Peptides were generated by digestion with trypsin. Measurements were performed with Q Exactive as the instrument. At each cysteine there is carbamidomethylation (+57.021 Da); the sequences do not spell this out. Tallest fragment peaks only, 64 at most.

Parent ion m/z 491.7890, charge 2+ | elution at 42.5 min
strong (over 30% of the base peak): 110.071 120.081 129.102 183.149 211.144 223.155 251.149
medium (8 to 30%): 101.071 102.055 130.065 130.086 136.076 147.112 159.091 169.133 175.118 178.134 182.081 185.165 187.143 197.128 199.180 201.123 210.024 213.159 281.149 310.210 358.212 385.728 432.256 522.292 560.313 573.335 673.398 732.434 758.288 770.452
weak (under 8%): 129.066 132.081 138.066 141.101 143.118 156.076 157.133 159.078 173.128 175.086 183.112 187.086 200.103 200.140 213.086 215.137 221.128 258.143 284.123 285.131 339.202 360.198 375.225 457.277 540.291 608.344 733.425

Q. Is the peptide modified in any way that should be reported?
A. The answer is no.

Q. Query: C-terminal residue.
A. K, that is, lysine.

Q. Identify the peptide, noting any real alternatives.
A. HLPIFVEK
Assignment confidence: probable
Other contenders: -

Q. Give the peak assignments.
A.
* 110.071 = Imm-H
* 223.155 = a2
* 120.081 = Imm-F
* 251.149 = b2
* 129.102 = y1-H2O
* 147.112 = y1
* 732.434 = y6
* 358.212 = y6-NH3^2
* 130.086 = y1-NH3
* 522.292 = y4
* 102.055 = Imm-E
* 258.143 = y2-H2O
* 375.225 = y3
* 608.344 = b5
* 457.277 = internal-PIFV

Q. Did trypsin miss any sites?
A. None present.

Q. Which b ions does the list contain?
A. b2 and b5.

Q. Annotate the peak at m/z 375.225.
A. The annotation at m/z 375.225 is y3, which stands for the last 3 residues (VEK), charge 1+.

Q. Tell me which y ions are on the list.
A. y1, y3, y4 and y6.